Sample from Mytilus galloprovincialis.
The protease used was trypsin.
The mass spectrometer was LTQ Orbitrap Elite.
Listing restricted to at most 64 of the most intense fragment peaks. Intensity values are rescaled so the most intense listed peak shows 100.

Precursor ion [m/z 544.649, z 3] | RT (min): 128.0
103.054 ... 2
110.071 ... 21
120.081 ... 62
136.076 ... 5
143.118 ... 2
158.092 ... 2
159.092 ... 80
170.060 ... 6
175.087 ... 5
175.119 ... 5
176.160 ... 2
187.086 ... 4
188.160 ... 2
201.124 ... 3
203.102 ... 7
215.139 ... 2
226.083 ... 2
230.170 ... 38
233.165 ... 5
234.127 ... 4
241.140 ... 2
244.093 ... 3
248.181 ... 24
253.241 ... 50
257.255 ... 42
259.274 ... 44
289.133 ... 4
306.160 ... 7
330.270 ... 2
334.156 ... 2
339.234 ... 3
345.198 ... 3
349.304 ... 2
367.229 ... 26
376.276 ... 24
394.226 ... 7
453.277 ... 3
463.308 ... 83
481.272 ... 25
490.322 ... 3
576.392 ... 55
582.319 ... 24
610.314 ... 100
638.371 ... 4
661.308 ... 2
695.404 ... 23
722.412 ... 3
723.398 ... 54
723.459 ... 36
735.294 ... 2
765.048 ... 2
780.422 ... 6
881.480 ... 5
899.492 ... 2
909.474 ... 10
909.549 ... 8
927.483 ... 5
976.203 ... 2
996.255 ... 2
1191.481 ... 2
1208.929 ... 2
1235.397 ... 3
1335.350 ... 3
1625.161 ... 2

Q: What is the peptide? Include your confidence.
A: (tmt)-HNEIWFISK(tmt), probability 0.99

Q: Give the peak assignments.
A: {"376.28": "y(1)", "463.31": "y(2)", "576.39": "y(3)", "723.46": "y(4)", "367.23": "b(1)", "481.27": "b(2)", "241.14": "b(2)^2", "610.31": "b(3)", "723.40": "b(4)", "909.47": "b(5)", "339.23": "a(1)", "453.28": "a(2)", "582.32": "a(3)", "695.40": "a(4)", "881.48": "a(5)", "201.12": "internal IS", "226.08": "internal NE-H2O", "244.09": "internal NE", "306.16": "internal WF-CO", "334.16": "internal WF", "110.07": "immonium H", "120.08": "immonium F", "159.09": "immonium W", "230.17": "cleaved tag"}

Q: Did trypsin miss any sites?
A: No site was missed.

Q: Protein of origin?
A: Heme-binding protein 2 (MGAL_10B078642, A0A8B6H3W8), residues 250 to 258.

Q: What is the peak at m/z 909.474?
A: Ion: b(5). m/z: 909.474. Corresponds to the first 5 residues (HNEIW), charge 1+.